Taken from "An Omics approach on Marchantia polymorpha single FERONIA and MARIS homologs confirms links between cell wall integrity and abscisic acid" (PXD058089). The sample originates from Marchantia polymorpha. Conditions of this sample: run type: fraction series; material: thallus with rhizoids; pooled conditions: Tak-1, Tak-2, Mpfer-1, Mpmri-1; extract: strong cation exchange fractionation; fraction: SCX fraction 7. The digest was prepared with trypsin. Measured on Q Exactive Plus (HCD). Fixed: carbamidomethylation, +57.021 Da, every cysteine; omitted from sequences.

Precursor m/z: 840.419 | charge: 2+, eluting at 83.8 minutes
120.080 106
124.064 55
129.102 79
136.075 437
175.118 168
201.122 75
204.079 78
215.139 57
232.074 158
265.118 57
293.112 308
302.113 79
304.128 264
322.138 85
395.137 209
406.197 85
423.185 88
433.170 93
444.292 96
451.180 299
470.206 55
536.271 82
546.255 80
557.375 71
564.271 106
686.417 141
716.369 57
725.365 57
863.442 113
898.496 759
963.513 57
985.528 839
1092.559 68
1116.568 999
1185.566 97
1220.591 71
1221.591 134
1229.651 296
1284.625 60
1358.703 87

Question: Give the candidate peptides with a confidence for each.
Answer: GTYEIMSPDEIGLVR
Estimated confidence: confident

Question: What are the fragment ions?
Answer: 1116.568 (y10), 985.528 (y9), 898.496 (y8), 136.075 (imm Y), 293.112 (int. YE), 451.180 (b4), 1229.651 (y11), 304.128 (b3-H2O), 175.118 (y1), 686.417 (y6), 444.292 (y4), 433.170 (b4-H2O), 423.185 (a4), 1358.703 (y12), 406.197 (int. YEI), 322.138 (b3), 546.255 (b5-H2O), 557.375 (y5), 265.118 (int. TY)

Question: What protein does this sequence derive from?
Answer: 2-isopropylmalate synthase (AXG93_1200s1730, A0A176WL07), residues 414 to 428.